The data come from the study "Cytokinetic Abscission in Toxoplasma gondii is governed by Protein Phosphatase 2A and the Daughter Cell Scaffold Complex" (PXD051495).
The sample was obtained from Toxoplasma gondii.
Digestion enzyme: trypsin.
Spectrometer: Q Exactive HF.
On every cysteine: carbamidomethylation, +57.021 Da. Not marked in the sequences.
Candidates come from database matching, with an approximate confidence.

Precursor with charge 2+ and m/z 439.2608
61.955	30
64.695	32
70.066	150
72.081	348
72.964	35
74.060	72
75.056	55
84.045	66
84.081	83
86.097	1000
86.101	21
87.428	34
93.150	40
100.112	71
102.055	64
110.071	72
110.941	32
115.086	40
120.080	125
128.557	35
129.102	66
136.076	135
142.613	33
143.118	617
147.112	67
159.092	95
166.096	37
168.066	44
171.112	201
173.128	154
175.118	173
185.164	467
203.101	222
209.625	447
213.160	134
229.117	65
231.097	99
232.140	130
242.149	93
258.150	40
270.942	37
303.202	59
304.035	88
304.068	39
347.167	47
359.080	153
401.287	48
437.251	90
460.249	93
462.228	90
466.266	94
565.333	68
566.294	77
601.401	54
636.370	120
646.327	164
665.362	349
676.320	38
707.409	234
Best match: GIAAVYGVK
Certainty: 0.99
Runners-up: none
Elemental formula: C41H68N10O11
Species: Toxoplasma gondii
Observed mass: 876.507 Da
Residues the ladder does not order: G1-I2, G7-V8
Annotated peaks:
72.081 imm V
84.081 imm K-NH3
86.097 imm L/I
129.102 y1-H2O
136.076 imm Y
143.118 a2
147.112 y1
171.112 b2
242.149 b3
303.202 y3
466.266 y4
565.333 y5
636.370 y6
707.409 y7